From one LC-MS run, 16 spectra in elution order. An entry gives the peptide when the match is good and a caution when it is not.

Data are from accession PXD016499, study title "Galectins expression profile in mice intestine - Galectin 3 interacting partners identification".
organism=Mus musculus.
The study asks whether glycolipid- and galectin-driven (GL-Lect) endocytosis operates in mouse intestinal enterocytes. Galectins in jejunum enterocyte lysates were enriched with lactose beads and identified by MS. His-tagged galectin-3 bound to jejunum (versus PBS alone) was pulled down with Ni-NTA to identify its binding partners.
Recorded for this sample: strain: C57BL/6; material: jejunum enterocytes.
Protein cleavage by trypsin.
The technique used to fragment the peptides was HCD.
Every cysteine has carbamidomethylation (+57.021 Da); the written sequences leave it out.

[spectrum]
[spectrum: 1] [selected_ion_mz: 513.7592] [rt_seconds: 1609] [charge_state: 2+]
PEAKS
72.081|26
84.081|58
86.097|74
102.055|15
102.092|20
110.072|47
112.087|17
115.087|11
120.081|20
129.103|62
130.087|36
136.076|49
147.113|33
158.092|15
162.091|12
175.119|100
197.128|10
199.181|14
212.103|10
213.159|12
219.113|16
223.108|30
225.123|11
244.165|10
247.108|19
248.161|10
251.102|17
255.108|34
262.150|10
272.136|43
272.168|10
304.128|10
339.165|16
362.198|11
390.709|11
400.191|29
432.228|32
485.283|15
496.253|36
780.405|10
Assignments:
m/z 175.119: y1
m/z 262.150: y2
m/z 362.198: y6^2
m/z 780.405: y7
m/z 390.709: y7^2
m/z 247.108: b2
m/z 304.128: b3
m/z 158.092: y1-NH3
m/z 162.091: a1
m/z 219.113: a2
m/z 212.103: internal-GGP
m/z 86.097: immonium L/I
m/z 110.072: immonium H
m/z 112.087: immonium R-NH3
m/z 136.076: immonium Y
Hits: {"(+26.02)-YGGPNHISR": "40%", "other": "60%"}
Precursor neutral mass: 1025.504 Da

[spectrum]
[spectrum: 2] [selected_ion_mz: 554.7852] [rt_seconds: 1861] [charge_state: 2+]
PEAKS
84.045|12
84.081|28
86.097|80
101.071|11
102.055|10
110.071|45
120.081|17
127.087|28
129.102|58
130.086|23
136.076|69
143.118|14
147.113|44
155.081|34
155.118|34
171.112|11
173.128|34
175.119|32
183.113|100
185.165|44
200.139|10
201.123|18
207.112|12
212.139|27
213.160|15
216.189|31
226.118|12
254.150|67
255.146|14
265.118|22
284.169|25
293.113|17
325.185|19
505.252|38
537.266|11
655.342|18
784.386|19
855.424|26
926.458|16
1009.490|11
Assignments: no assignments
Hits: no reliable match
Precursor neutral mass: 1107.556 Da

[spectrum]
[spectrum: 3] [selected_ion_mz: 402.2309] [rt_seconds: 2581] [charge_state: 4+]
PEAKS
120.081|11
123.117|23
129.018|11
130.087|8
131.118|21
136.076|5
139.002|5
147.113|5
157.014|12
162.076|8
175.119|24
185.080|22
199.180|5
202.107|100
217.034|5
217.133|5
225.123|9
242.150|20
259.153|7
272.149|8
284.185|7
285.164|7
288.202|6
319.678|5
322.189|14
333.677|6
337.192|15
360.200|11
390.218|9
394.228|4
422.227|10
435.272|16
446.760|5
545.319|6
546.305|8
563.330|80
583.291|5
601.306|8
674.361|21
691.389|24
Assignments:
m/z 175.119: y1
m/z 360.200: y3
m/z 601.306: y6
m/z 285.164: b2
m/z 422.227: b3
m/z 333.677: b5^2
m/z 390.218: b6^2
m/z 446.760: b7^2
m/z 583.291: y6-H2O
m/z 394.228: a3
m/z 120.081: immonium F
Hits: {"QRHPFLLLGT(-18.01)TANR": "45%", "QRHPFLLLGTT(-18.01)ANR": "45%"}
Precursor neutral mass: 1604.894 Da

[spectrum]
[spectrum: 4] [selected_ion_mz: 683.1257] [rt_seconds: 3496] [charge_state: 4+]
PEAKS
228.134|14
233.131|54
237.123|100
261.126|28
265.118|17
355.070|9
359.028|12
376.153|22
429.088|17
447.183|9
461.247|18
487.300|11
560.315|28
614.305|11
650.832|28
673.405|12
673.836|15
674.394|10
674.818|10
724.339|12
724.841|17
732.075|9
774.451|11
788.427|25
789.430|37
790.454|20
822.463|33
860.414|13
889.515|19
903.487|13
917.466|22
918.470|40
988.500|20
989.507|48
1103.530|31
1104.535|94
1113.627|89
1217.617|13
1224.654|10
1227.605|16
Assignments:
m/z 487.300: y4
m/z 774.451: y7
m/z 903.487: y8
m/z 1113.627: y10
m/z 790.454: y14^2
m/z 889.515: y16^2
m/z 732.075: y20^3
m/z 822.463: y23^3
m/z 265.118: b2
m/z 237.123: a2
Hits: {"TYSALNSSKPTPQLKPIESSILAQR": "90%"}
Molecular formula: C120H201N33O39; Mass error: -0.8 ppm; Matched intensity: 32%; Cleavages seen: 8 of 24; Precursor neutral mass: 2728.474 Da; Specificity: one end was not made by the enzyme; Order not shown by the fragments: T1-Y2, S3-L5, N6-K9, P10-T11, P12-K15, P16-I17, S19-I21, L22-R25

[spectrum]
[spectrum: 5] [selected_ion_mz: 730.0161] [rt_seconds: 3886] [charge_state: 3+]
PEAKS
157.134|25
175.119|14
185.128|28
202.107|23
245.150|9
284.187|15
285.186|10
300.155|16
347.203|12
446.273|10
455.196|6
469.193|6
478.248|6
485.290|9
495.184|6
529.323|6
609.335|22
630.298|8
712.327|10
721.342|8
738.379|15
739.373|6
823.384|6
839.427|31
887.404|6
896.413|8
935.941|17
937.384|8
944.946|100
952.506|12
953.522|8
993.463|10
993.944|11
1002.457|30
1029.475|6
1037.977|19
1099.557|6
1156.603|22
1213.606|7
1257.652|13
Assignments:
m/z 175.119: y1
m/z 347.203: y3
m/z 446.273: y4
m/z 609.335: y5
m/z 738.379: y6
m/z 839.427: y7
m/z 952.506: y8
m/z 1156.603: y10
m/z 1257.652: y11
m/z 896.413: y15^2
m/z 944.946: y16^2
m/z 630.298: y16^3
m/z 1002.457: y17^2
m/z 1037.977: y18^2
m/z 185.128: b2
m/z 300.155: b3
m/z 823.384: y14-NH3^2
m/z 935.941: y16-H2O^2
m/z 993.944: y17-NH3^2
m/z 157.134: a2
m/z 495.184: internal-DPEH(+15.99)
Hits: {"IADPEH(+15.99)DHTGFLTEYVATR": "35%", "IADPEHDH(+15.99)TGFLTEYVATR": "35%", "other": "30%"}
Precursor neutral mass: 2187.026 Da

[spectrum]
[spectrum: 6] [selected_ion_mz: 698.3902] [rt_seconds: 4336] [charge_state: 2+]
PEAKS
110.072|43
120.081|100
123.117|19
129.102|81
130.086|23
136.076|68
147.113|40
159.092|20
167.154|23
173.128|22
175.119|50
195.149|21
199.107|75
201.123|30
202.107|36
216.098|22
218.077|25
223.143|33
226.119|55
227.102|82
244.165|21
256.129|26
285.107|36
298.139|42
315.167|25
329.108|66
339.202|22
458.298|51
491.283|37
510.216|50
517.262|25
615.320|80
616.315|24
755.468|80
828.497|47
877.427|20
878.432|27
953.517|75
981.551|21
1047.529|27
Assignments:
m/z 147.113: y1
m/z 458.298: y4
m/z 755.468: y7
m/z 227.102: b2
m/z 298.139: b3
m/z 129.102: y1-H2O
m/z 130.086: y1-NH3
m/z 510.216: b5-H2O
m/z 199.107: a2
Hits: {"(+26.02)-AEAETLPSLPITK": "40%", "other": "60%"}
Precursor neutral mass: 1394.766 Da

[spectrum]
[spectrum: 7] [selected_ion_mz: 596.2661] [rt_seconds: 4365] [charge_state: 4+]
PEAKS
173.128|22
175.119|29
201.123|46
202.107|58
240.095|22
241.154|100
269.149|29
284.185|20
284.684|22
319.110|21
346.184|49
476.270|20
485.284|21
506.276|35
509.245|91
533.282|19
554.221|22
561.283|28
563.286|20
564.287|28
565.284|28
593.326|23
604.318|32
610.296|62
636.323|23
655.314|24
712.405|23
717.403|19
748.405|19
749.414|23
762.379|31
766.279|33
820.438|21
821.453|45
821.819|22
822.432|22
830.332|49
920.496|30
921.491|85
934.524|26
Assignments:
m/z 175.119: y1
m/z 346.184: y3
m/z 509.245: y4
m/z 610.296: y5
m/z 561.283: b5
m/z 830.332: b14^2
m/z 821.819: b14-NH3^2
Hits: {"KPGMFFNPEESELDLTYGNR + a calcium ion in place of two protons (+37.947 Da) (site open)": "40%", "other": "60%"}
Precursor neutral mass: 2381.035 Da

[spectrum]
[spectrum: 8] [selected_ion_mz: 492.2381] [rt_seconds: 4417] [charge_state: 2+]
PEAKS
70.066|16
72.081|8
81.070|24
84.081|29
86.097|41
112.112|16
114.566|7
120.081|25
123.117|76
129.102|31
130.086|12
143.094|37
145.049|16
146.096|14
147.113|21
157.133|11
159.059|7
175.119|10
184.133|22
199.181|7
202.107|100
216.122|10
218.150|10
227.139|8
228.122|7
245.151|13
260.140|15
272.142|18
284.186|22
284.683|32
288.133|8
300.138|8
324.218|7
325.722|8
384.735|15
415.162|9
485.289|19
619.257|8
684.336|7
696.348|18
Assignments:
m/z 147.113: y1
m/z 218.150: y2
m/z 684.336: y6
m/z 300.138: b2
m/z 415.162: b3
m/z 619.257: b5
m/z 129.102: y1-H2O
m/z 130.086: y1-NH3
m/z 112.112: a1
m/z 272.142: a2
m/z 84.081: immonium K-NH3
m/z 86.097: immonium L/I
m/z 120.081: immonium F
Hits: {"(+26.02)-ICDFGFAK": "75%", "other": "25%"}
Precursor neutral mass: 982.462 Da

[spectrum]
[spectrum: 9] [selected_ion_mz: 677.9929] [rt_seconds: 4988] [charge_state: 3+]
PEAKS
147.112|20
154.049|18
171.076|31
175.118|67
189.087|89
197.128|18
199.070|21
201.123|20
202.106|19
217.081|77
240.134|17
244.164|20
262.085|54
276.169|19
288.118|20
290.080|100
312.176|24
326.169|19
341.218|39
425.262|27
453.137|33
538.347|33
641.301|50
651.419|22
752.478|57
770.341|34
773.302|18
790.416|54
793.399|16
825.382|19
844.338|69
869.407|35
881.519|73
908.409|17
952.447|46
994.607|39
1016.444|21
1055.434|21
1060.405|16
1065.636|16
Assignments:
m/z 175.118: y1
m/z 312.176: y2
m/z 425.262: y3
m/z 538.347: y4
m/z 651.419: y5
m/z 752.478: y6
m/z 881.519: y7
m/z 994.607: y8
m/z 1065.636: y9
m/z 790.416: y14^2
m/z 290.080: b2
m/z 453.137: b3
m/z 262.085: a2
m/z 240.134: internal-PAA
Hits: {"CEYPAACN(+0.98)ALETLLIHR": "90%"}
Molecular formula: C87H138N24O28S2; Mass error: +0.7 ppm; Matched intensity: 44%; Cleavages seen: 11 of 16; Precursor neutral mass: 2030.957 Da; Order not shown by the fragments: C1-E2, P4-N8

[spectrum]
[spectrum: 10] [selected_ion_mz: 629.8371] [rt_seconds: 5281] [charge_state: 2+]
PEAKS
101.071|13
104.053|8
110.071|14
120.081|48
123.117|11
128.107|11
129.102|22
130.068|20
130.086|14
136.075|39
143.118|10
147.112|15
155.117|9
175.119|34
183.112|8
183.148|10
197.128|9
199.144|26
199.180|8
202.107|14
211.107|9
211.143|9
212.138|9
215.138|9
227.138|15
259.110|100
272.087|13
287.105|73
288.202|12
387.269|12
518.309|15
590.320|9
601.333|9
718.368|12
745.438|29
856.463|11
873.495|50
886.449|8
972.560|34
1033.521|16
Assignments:
m/z 175.119: y1
m/z 288.202: y2
m/z 387.269: y3
m/z 518.309: y4
m/z 745.438: y6
m/z 873.495: y7
m/z 972.560: y8
m/z 287.105: b2
m/z 856.463: y7-NH3
m/z 259.110: a2
m/z 101.071: immonium Q
m/z 104.053: immonium M
Hits: {"(+26.02)-EMVQNLMVLR": "90%"}
Mass error: +1.8 ppm; Matched intensity: 49%; Cleavages seen: 7 of 9; Precursor neutral mass: 1257.660 Da; Order not shown by the fragments: E1-M2, N5-L6

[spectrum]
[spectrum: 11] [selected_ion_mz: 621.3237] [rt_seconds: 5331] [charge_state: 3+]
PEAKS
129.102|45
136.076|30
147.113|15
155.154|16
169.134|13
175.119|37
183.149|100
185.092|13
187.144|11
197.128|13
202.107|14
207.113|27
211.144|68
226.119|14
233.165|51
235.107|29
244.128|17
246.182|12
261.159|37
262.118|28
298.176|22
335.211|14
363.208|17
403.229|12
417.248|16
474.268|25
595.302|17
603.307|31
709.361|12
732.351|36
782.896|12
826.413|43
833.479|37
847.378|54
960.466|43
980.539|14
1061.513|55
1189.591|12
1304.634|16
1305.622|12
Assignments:
m/z 175.119: y1
m/z 403.229: y3
m/z 474.268: y4
m/z 603.307: y5
m/z 732.351: y6
m/z 847.378: y7
m/z 960.466: y8
m/z 1061.513: y9
m/z 1189.591: y10
m/z 595.302: y10^2
m/z 1304.634: y11
m/z 709.361: y12^2
m/z 782.896: y13^2
m/z 826.413: y14^2
m/z 211.144: b2
m/z 298.176: b3
m/z 183.149: a2
m/z 207.113: internal-SF-CO
m/z 233.165: internal-FL-CO
m/z 235.107: internal-SF
m/z 244.128: internal-DK
m/z 261.159: internal-FL
Hits: {"(+26.02)-IASFLDKTLDEEALDR": "75%", "other": "25%"}
Precursor neutral mass: 1860.949 Da

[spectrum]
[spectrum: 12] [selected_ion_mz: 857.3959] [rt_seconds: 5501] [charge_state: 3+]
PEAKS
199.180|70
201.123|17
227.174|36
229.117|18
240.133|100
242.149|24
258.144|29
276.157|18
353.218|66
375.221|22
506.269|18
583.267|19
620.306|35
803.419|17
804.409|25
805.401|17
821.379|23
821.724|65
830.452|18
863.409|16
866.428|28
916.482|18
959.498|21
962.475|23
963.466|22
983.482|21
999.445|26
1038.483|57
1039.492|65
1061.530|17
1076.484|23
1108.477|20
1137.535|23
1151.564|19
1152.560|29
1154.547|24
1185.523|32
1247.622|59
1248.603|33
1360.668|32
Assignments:
m/z 276.157: y2
m/z 375.221: y3
m/z 506.269: y4
m/z 620.306: y5
m/z 1038.483: y9
m/z 1151.564: y10
m/z 1108.477: y20^2
m/z 227.174: b2
m/z 866.428: b8
m/z 258.144: y2-H2O
m/z 963.466: y8-H2O
m/z 199.180: a2
m/z 1039.492: y9+i
Hits: {"ILQSSSEVGYDAM(+15.99)LGDFVNMVEK with a sodium ion in place of a proton (+21.982 Da) (unlocalised)": "40%", "other": "60%"}
Precursor neutral mass: 2569.166 Da

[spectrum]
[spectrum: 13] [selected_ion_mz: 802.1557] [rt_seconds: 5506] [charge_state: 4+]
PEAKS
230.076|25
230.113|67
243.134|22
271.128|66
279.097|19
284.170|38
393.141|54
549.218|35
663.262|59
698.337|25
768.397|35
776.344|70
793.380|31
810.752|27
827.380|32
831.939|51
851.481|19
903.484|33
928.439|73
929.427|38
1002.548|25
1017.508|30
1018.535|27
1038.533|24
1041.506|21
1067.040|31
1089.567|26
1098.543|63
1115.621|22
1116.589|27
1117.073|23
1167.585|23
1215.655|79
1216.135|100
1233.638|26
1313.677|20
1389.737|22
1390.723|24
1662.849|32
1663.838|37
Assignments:
m/z 284.170: y2
m/z 698.337: y6
m/z 827.380: y7
m/z 928.439: y8
m/z 1041.506: y9
m/z 1098.543: y10
m/z 1662.849: y16
m/z 831.939: y16^2
m/z 1017.508: y19^2
m/z 1067.040: y20^2
m/z 1116.589: y21^2
m/z 1215.655: y23^2
m/z 810.752: y23^3
m/z 271.128: b2
m/z 549.218: b4
m/z 663.262: b5
m/z 776.344: b6
m/z 243.134: a2
m/z 230.076: internal-DN
m/z 279.097: internal-DY
m/z 393.141: internal-YDN
Hits: {"(+42.01)-LDYDNIPTVVFSHPPIGTVGLTEDEAVHK": "90%"}
Molecular formula: C145H221N35O47; Mass error: -1.3 ppm; Matched intensity: 59%; Cleavages seen: 14 of 28; Precursor neutral mass: 3204.594 Da; Order not shown by the fragments: L1-D2, Y3-D4, P7-T8, F11-H13, P14-V19, D24-V27, H28-K29

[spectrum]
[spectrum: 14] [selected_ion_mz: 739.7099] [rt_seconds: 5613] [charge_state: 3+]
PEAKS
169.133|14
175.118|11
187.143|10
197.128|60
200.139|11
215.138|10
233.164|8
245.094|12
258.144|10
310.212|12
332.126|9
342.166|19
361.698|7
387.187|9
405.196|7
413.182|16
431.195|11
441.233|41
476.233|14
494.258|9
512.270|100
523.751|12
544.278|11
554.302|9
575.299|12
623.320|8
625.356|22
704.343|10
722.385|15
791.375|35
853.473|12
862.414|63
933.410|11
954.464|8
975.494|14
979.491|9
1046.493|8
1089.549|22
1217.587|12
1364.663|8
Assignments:
m/z 405.196: y3
m/z 476.233: y4
m/z 575.299: y5
m/z 704.343: y6
m/z 791.375: y7
m/z 862.414: y8
m/z 975.494: y9
m/z 1089.549: y10
m/z 1217.587: y12
m/z 554.302: b5
m/z 853.473: b8
m/z 258.144: y2-H2O
m/z 387.187: y3-H2O
m/z 623.320: b6-H2O
m/z 722.385: b7-H2O
Hits: {"(+42.01)-LGIPMSVLM(+15.99)GANIASEVAEEK": "80%", "other": "20%"}
Precursor neutral mass: 2216.108 Da

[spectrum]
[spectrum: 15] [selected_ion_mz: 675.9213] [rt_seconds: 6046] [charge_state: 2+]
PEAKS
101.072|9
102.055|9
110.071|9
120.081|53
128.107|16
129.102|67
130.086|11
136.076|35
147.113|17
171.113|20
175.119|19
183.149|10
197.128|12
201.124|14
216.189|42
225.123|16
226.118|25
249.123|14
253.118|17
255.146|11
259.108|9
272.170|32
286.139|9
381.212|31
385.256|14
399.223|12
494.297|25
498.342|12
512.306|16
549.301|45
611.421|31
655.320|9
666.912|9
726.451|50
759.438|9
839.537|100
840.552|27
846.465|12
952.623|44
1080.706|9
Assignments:
m/z 175.119: y1
m/z 272.170: y2
m/z 385.256: y3
m/z 498.342: y4
m/z 611.421: y5
m/z 726.451: y6
m/z 839.537: y7
m/z 952.623: y8
m/z 1080.706: y9
m/z 399.223: b3
m/z 512.306: b4
m/z 255.146: y2-NH3
m/z 253.118: b2-H2O
m/z 381.212: b3-H2O
m/z 494.297: b4-H2O
m/z 128.107: a1
m/z 666.912: precursor-H2O^2
Hits: {"(+42.01)-LDKIIDLIIPR": "85%", "other": "15%"}
Molecular formula: C63H111N15O17; Mass error: -0.1 ppm; Matched intensity: 48%; Cleavages seen: 9 of 10; Precursor neutral mass: 1349.828 Da; Order not shown by the fragments: L1-D2

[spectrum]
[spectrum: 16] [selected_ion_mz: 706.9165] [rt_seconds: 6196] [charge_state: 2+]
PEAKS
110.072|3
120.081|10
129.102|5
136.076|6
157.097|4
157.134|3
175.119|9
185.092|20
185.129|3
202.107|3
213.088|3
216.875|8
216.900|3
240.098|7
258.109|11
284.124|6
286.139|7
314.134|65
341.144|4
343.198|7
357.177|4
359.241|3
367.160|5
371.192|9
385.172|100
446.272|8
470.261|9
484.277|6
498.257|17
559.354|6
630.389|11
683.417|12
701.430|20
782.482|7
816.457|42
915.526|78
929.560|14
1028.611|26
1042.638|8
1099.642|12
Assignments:
m/z 175.119: y1
m/z 359.241: y3
m/z 683.417: y6
m/z 782.482: y7
m/z 929.560: y8
m/z 1042.638: y9
m/z 258.109: b3
m/z 371.192: b4
m/z 484.277: b5
m/z 240.098: b3-H2O
m/z 343.198: a4
m/z 120.081: immonium F
Hits: {"(+42.01)-ASGLLFVPNILAR": "85%", "other": "15%"}
Molecular formula: C66H109N17O17; Mass error: -0.2 ppm; Matched intensity: 18%; Cleavages seen: 7 of 12; Precursor neutral mass: 1411.818 Da; Order not shown by the fragments: A1-G3, P8-I10, L11-A12